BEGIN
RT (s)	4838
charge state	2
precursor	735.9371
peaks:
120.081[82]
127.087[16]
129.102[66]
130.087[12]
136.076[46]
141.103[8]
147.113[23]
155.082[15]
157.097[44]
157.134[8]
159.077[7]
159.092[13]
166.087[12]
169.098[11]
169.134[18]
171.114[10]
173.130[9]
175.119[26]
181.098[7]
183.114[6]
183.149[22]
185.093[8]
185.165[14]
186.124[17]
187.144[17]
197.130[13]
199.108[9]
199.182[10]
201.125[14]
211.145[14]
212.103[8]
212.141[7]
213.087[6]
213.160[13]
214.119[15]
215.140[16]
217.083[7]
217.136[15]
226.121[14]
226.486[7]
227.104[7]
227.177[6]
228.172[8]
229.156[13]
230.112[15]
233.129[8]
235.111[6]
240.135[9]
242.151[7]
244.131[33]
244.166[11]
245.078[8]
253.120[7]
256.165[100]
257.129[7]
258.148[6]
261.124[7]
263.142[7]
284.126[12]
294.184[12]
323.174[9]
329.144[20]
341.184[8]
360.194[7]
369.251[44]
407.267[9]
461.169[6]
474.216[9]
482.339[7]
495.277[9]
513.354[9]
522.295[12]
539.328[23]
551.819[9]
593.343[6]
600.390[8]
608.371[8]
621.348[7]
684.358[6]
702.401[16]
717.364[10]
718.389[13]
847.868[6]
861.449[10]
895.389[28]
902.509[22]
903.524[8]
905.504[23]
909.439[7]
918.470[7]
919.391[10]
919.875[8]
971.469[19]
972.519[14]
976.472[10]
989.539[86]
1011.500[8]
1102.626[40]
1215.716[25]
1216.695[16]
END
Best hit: [+43.0058]-LVLISSNTSPLRK
How sure: 90%
Alternatives: none found
Mods: carbamylation on the N-terminus
Formula: C64H115N19O20
Theoretical neutral mass: 1469.8566 Da
Source protein: 60S ribosomal protein L30 (RPL30, A0ABP0D1W2)
Residues: 44-56
Measured neutral mass: 1469.860 Da
Identified fragments:
m/z 147.11: y(1)
m/z 513.35: y(4)
m/z 600.39: y(5)
m/z 902.51: y(8)
m/z 989.54: y(9)
m/z 495.28: y(9) 2+
m/z 1102.63: y(10)
m/z 551.82: y(10) 2+
m/z 1215.72: y(11)
m/z 157.10: b(1)
m/z 256.17: b(2)
m/z 369.25: b(3)
m/z 482.34: b(4)
m/z 130.09: y(1)-NH3
m/z 972.52: y(9)-NH3
m/z 129.10: a(1)
m/z 228.17: a(2)

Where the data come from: Organism(s): Sporothrix sp. Protein digestion was performed with trypsin. MS2 spectra: HCD, acquired on Orbitrap Exploris 480.